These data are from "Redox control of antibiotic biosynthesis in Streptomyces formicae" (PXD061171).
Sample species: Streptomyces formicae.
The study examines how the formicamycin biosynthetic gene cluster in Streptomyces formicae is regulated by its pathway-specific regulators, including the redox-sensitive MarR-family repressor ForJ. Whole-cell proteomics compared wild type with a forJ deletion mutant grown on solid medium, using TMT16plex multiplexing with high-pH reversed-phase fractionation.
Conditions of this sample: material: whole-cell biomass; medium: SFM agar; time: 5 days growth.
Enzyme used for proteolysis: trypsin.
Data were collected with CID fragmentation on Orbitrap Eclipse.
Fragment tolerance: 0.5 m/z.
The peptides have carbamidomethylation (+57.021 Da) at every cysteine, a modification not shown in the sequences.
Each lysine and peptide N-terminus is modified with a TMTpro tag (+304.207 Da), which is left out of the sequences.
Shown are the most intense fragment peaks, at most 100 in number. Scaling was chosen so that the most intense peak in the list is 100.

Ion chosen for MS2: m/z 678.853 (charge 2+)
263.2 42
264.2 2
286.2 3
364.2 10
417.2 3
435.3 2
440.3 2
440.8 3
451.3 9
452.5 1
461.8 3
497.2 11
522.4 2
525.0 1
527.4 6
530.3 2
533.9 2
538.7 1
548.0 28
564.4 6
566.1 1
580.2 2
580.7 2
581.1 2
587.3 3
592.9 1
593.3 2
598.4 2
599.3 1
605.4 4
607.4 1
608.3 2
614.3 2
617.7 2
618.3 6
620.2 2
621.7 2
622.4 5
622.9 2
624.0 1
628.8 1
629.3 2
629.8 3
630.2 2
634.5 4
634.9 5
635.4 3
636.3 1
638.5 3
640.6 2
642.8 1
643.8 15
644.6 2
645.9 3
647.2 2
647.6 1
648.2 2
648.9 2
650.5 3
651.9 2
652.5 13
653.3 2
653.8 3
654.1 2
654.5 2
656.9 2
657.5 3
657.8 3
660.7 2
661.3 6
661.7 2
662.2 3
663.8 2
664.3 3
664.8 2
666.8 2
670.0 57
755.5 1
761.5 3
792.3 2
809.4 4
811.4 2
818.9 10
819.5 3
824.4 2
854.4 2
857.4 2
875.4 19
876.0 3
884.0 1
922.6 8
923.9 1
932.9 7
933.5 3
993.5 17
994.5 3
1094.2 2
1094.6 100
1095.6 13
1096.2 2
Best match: VCNMLATPF (highly likely, 95%)
Modifications: only the fixed ones
Monoisotopic mass: 1355.6902 Da
Matched intensity: 47%
Bond coverage: 5 of 8
From protein: Geranyl diphosphate 2-C-methyltransferase (KY5_0685, A0A291Q2F3)
Location: 158-166
Species: Streptomyces formicae
Measured neutral mass: 1355.691 Da
Residues whose order the peaks leave open: V1-C2, N3-M4, P8-F9
Fragment ions: 263.2 y2, 364.2 y3, 417.2 y4-H2O, 564.4 b2, 650.5 a3, 670.0 precursor-H2O++, 809.4 b4, 922.6 b5, 993.5 b6, 994.5 b6 M+1, 1094.6 b7, 1095.6 b7 M+1